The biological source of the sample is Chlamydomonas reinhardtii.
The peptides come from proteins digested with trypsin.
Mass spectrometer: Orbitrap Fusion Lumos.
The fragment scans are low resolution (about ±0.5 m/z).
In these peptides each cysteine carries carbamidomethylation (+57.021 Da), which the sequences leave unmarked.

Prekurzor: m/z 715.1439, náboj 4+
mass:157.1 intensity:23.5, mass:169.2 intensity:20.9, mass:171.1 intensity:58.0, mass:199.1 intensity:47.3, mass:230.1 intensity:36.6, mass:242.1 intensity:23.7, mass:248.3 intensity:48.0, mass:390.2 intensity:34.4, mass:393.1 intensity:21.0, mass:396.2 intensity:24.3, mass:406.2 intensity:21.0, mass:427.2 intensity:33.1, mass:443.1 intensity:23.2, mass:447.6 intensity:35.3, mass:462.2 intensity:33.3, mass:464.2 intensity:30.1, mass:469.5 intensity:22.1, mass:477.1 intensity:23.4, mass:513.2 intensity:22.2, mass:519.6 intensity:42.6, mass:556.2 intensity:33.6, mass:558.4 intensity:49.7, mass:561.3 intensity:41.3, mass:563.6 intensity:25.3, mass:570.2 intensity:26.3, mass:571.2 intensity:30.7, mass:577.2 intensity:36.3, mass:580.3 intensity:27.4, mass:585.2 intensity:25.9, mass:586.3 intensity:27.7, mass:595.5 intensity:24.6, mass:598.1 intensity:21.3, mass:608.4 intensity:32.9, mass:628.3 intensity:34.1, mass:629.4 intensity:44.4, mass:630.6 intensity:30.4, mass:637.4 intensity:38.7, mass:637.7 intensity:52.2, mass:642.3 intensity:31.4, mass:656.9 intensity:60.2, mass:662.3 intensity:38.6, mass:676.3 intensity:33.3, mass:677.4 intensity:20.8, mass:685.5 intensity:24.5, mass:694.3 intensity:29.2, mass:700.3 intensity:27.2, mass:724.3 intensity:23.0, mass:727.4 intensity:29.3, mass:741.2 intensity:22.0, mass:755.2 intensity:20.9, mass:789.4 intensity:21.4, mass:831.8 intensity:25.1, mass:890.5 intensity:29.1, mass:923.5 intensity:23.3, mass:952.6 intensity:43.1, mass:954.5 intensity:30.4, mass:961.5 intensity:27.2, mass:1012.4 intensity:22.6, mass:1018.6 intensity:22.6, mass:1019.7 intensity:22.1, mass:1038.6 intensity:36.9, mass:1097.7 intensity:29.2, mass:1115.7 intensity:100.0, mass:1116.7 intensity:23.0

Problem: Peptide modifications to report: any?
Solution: No modification to report.

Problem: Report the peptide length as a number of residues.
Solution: Length: 28 residues.

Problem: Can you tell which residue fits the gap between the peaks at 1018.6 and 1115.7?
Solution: Gap of 97.1 observed, consistent with residue mass 97.1 for proline (P).

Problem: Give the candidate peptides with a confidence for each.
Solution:
1) VVTKTNATETNNLAALTPGATLDVTITK - very strong, 99%

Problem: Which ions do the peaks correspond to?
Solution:
171.1  a2
199.1  b2
248.3  y2
462.2  y4
558.4  y11++
561.3  y5
580.3  b11++
637.4  b12++
676.3  y6
789.4  y7
890.5  y8
961.5  y9
1018.6  y10
1115.7  y11
1116.7  y11 isotope

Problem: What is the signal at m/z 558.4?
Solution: m/z 558.4 corresponds to y11++, i.e. the last 11 residues (PGATLDVTITK), charge 2+.

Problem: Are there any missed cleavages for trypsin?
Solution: Yes; the enzyme missed 1, after K4.

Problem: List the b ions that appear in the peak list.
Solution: b2, b11 and b12.